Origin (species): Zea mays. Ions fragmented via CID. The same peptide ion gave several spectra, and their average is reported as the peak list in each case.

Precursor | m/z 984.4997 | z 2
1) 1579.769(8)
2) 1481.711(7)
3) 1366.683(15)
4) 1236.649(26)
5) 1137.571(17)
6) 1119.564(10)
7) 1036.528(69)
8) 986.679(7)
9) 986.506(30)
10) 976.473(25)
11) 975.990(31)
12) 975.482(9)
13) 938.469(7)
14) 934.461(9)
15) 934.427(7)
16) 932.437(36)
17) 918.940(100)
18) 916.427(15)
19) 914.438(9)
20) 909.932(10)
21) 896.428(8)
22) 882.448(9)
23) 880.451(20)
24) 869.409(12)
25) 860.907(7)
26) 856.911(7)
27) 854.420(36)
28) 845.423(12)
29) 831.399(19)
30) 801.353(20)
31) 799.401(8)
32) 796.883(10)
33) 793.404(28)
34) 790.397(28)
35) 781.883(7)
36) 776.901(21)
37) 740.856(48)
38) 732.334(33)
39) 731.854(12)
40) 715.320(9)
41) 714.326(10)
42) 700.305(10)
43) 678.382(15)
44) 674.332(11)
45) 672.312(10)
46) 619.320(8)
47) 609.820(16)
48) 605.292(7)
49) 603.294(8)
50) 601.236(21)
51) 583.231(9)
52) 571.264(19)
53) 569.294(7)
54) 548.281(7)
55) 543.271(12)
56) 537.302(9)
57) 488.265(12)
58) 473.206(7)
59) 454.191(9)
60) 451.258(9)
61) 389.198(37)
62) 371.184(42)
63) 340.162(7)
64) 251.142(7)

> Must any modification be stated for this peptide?
Negative.

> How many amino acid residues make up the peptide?
A total of 18 residues.

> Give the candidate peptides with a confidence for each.
LHISNLDSGVTVEDVQEL (high, 99%)

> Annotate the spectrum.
{"b(17)++": 918.940, "b(10)": 1036.528, "b(14)++": 740.856, "y(3)-H2O": 371.184, "y(3)": 389.198, "y(8)": 932.437, "b(16)++": 854.420, "y(6)": 732.334, "p-NH3++": 975.990, "b(7)": 793.404, "b(15)++": 790.397, "b(12)": 1236.649, "b(8)": 880.451, "y(7)": 831.399, "b(11)": 1137.571, "b(12)-H2O++": 609.820, "b(6)": 678.382, "b(16)-H2O++": 845.423, "b(14)-H2O++": 731.854, "y(4)": 488.265, "b(13)-H2O++": 674.332, "b(11)-H2O": 1119.564, "y(6)-H2O": 714.326, "b(17)-H2O++": 909.932, "y(6)-NH3": 715.320, "p-H2O++": 975.482, "y(8)-H2O": 914.438, "b(4)": 451.258, "b(15)": 1579.769, "y(5)": 603.294, "b(11)++": 569.294, "b(15)-NH3++": 781.883, "b(5)-NH3": 548.281, "b(2)": 251.142}

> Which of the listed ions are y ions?
y3, y4, y5, y6, y7 and y8.